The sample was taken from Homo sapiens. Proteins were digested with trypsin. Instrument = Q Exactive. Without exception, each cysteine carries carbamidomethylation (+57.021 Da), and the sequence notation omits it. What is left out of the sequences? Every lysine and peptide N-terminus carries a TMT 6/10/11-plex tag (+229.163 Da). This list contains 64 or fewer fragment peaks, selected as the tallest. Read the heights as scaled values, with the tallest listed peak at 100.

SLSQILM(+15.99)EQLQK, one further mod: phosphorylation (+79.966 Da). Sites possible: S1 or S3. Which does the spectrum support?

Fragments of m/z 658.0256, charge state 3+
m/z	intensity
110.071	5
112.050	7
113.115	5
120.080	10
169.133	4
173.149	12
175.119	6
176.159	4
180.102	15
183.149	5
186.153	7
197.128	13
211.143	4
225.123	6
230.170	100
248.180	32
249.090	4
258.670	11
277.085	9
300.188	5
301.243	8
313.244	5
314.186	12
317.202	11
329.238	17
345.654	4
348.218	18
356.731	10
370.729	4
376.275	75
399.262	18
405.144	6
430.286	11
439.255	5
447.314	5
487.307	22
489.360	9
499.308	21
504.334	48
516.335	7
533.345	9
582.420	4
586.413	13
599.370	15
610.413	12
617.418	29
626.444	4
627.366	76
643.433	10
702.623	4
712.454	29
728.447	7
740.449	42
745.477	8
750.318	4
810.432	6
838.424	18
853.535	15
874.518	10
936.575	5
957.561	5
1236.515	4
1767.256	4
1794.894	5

b1 at 317.202 and b2 at 430.286: consistent with S3, not with S1. It is on S3, making the peptide SLS(+79.97)QILM(+15.99)EQLQK.

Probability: 0.99
Labelled peaks:
376.275 → y1
504.334 → y2
617.418 → y3
745.477 → y4
874.518 → y5
317.202 → b1
430.286 → b2
838.424 → b5
487.307 → y2-NH3
728.447 → y4-NH3
957.561 → y6-CH4SO
499.308 → b3-H3PO4
627.366 → b4-H3PO4
740.449 → b5-H3PO4
853.535 → b6-H3PO4
810.432 → a5
249.090 → int(M(+15.99)E-CO)
277.085 → int(M(+15.99)E)
405.144 → int(M(+15.99)EQ)
230.170 → cleaved tag